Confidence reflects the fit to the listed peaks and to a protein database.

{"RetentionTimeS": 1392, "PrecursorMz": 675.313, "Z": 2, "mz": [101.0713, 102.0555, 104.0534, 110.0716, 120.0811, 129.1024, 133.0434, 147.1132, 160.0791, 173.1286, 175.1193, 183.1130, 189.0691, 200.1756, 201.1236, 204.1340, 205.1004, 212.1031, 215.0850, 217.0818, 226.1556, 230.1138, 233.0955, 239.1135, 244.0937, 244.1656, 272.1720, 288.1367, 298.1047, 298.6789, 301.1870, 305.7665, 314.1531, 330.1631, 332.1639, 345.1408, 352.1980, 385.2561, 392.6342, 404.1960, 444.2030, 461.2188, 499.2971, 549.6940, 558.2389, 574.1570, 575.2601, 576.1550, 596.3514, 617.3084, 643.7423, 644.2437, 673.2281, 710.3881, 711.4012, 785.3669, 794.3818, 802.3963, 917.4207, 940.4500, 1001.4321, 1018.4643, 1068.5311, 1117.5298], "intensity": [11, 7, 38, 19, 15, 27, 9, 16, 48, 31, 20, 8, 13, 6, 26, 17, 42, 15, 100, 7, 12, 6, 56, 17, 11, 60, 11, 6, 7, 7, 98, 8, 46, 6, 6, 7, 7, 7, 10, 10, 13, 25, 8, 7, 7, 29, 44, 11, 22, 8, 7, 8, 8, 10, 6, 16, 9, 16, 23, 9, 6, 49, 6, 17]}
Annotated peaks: -
Leading candidate: unknown

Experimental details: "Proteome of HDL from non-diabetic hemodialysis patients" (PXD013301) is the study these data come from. The sample material stems from Homo sapiens. The sample: material: HDL from plasma; clinical group: hemodialysis, non-diabetic. Peptides were generated by digestion with trypsin. Which instrument? Q Exactive.